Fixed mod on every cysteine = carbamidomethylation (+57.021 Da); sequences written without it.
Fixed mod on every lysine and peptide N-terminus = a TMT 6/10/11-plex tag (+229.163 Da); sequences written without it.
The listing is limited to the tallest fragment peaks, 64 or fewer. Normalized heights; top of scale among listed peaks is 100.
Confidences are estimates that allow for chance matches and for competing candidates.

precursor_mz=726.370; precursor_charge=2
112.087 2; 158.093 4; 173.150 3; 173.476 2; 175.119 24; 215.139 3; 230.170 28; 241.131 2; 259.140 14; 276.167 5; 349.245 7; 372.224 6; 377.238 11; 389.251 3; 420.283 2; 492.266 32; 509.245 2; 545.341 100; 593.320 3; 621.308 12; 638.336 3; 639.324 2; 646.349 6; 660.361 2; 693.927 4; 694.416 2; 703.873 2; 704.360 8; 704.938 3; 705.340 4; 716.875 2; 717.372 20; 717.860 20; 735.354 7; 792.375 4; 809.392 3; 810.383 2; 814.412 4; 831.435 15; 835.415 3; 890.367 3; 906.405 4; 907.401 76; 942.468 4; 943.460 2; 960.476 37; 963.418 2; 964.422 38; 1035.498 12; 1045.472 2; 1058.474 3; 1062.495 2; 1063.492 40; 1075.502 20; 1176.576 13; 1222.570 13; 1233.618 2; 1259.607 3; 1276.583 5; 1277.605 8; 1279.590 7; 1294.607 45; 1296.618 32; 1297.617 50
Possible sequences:
1. FDENGDGVITR (high)
Formula: C59[13C]4H99N16[15N]O22; Monoisotopic mass: 1450.7255 Da; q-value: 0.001; Taxon: Chlamydomonas reinhardtii
Peak identities:
- y(1), 175.119
- y(2), 276.167
- y(3), 389.251
- y(5), 545.341
- y(8), 831.435
- y(9), 960.476
- y(10), 1075.502
- b(1), 377.238
- b(2), 492.266
- b(3), 621.308
- b(4), 735.354
- b(5), 792.375
- b(6), 907.401
- b(7), 964.422
- b(8), 1063.492
- b(9), 1176.576
- y(1)-NH3, 158.093
- y(2)-NH3, 259.140
- y(3)-NH3, 372.224
- y(8)-NH3, 814.412
- y(9)-H2O, 942.468
- y(10)-NH3, 1058.474
- b(6)-NH3, 890.367
- b(8)-H2O, 1045.472
- b(10)-H2O, 1259.607
- a(1), 349.245
- a(3), 593.320
- a(8), 1035.498
- precursor-H2O 2+, 717.372
- precursor-NH3 2+, 717.860
- int(IT), 215.139
- immonium R-NH3, 112.087
- cleaved tag, 230.170

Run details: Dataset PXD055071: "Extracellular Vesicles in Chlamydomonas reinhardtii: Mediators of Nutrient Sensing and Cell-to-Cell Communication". The biological source of the sample is Chlamydomonas reinhardtii. Conditions of this sample: material: extracellular vesicles from culture medium. Protein digestion was performed with trypsin. Spectra were recorded on Orbitrap Fusion using HCD fragmentation.